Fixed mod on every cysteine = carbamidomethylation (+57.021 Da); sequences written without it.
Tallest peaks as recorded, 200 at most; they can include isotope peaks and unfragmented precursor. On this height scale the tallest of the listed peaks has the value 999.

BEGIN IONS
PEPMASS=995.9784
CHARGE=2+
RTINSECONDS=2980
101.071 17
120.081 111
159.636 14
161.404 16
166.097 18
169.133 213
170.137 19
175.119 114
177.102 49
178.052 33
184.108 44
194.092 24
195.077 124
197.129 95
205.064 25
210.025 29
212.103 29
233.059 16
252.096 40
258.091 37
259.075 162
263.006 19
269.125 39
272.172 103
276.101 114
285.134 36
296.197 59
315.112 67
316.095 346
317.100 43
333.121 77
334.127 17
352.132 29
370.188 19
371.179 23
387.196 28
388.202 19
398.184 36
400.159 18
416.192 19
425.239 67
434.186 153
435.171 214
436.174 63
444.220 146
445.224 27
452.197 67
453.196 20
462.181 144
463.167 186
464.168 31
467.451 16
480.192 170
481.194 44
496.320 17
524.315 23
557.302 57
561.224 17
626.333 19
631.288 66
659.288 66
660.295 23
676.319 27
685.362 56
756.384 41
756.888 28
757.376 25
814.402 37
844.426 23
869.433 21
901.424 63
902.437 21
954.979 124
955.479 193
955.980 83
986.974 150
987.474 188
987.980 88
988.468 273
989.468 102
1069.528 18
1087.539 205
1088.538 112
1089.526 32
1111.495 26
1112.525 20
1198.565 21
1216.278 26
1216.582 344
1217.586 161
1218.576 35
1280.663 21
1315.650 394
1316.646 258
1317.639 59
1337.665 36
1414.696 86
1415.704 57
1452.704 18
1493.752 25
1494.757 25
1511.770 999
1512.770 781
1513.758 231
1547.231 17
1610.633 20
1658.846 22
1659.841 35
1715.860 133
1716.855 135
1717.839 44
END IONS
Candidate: QM(ox)GFPVVEVSSEQIGPDR
Posterior probability: 99%
Precursor error: -2.2 ppm
Explained intensity: 77%
Cleavages seen: 15 of 17
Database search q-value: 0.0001
Neutral mass: 1989.942 Da
Fragment ions: [(1511.770, "y14"), (1512.770, "y14+i"), (1315.650, "y12"), (316.095, "b3-NH3"), (1216.582, "y11"), (988.468, "y9"), (1316.646, "y12+i"), (169.133, "int(PV-CO)"), (1087.539, "y10"), (987.474, "prec-H2O^2+i"), (463.167, "b4-NH3"), (480.192, "b4"), (259.075, "b2-NH3"), (1217.586, "y11+i"), (986.974, "prec-H2O^2"), (444.220, "y4"), (462.181, "b4-H2O"), (1716.855, "y16+i"), (1715.860, "y16"), (276.101, "b2"), (175.119, "y1"), (1088.538, "y10+i"), (120.081, "F immonium"), (989.468, "y9+i"), (197.129, "int(PV)"), (987.980, "prec-H2O^2+2i"), (1414.696, "y13"), (333.121, "b3"), (452.197, "a4"), (315.112, "b3-H2O"), (425.239, "int(PVVE)"), (659.288, "b6-NH3"), (901.424, "y8"), (1317.639, "y12+2i"), (296.197, "int(PVV)"), (1415.704, "y13+i"), (557.302, "y5"), (685.362, "y6"), (481.194, "b4+i"), (317.100, "b3-NH3+i"), (756.384, "y14^2"), (269.125, "b3-CH4SO"), (258.091, "b2-H2O"), (814.402, "y7"), (1659.841, "y15+i"), (464.168, "b4-NH3+i"), (352.132, "int(M(ox)GF)"), (212.103, "b2-CH4SO"), (756.888, "y14^2+i"), (387.196, "y3"), (445.224, "y4+i"), (676.319, "b6"), (1494.757, "y14-NH3"), (205.064, "int(M(ox)G)"), (1493.752, "y14-H2O"), (757.376, "b7-H2O"), (660.295, "b6-NH3+i"), (1658.846, "y15"), (1198.565, "y11-H2O"), (453.196, "a4+i"), (416.192, "b4-CH4SO"), (170.137, "int(PV-CO)+i"), (1069.528, "y10-H2O"), (101.071, "a1"), (334.127, "b3+i")]

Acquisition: Peptides were produced with trypsin as the protease. Instrument used: Q Exactive. Fragmentation used: HCD.